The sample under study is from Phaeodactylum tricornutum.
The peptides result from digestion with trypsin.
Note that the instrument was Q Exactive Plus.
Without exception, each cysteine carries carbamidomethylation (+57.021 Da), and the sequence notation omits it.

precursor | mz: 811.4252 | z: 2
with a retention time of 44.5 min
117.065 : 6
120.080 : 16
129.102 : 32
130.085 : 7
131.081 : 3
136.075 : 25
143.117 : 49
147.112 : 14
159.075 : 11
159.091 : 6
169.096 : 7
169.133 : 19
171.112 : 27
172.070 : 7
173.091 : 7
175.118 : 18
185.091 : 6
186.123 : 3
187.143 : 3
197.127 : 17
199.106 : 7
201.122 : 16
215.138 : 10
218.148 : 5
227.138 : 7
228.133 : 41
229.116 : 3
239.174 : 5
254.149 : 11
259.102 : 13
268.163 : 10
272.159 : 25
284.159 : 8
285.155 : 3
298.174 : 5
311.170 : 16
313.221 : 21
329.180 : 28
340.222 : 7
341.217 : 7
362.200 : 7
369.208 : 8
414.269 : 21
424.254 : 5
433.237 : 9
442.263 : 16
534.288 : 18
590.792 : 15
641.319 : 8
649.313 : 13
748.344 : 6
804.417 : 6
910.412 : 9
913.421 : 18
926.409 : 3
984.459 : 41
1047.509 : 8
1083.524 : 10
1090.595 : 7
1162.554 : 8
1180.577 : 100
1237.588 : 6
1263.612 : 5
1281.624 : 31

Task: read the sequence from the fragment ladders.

The 2+ precursor ion, m/z 811.4252, has neutral mass 1620.836 Da.

Stepping through the y ions from the C-terminus, beginning from water plus a proton (19.018):
y1 147.112: +128.094 = K
y2 218.148: +71.036 = A
y4 362.200: +144.052 = possibly G + S (order not shown)
y5 433.237: +71.037 = A
y6 534.288: +101.051 = T
y7 649.313: +115.025 = D
y9 913.421: +264.108 = possibly T + Y (order not shown)
y10 984.459: +71.038 = A
y11 1083.524: +99.065 = V
y12 1180.577: +97.053 = P
y13 1281.624: +101.047 = T
MH+ - last y ion: 340.22 = an open gap

b ladder (N-terminus first), start = proton (1.007):
b2 171.112: +170.105 = possibly A + V, or G + L/I (order not shown)
b3 228.133: +57.021 = G
b4 341.217: +113.084 = L/I
b5 442.263: +101.046 = T

Putting the steps together: [gap 170.105]GLTPVA[gap 264.108]DTA[gap 144.052]AK. This is not a full sequence. L is written for L/I.

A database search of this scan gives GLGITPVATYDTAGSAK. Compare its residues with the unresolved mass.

The gap of 170.105 is GL, calculated 170.106.
The gap of 264.108 is TY, calculated 264.111.
The gap of 144.052 is GS, calculated 144.053.
Peptide mass: 1620.836 Da (calculated).

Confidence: 0.99
Peak labels: 129.102 = y1-H2O+; 130.085 = y1-NH3+; 131.081 = int SA-CO; 136.075 = imm. Y; 143.117 = a2+; 147.112 = y1+; 159.075 = int SA; 169.133 = int PV-CO; 171.112 = b2+; 173.091 = int AT; 187.143 = int IT-CO; 197.127 = int PV; 199.106 = int TP; 201.122 = y2-NH3+; 215.138 = int IT; 218.148 = y2+; 228.133 = b3+; 254.149 = int GIT-H2O; 268.163 = int PVA; 272.159 = int GIT; 298.174 = int TPV; 313.221 = a4+; 341.217 = b4+; 362.200 = y4+; 369.208 = int GITP; 414.269 = a5+; 424.254 = b5-H2O+; 433.237 = y5+; 442.263 = b5+; 534.288 = y6+; 590.792 = y12++; 641.319 = y13++; 649.313 = y7+; 913.421 = y9+; 984.459 = y10+; 1083.524 = y11+; 1180.577 = y12+; 1263.612 = y13-H2O+; 1281.624 = y13+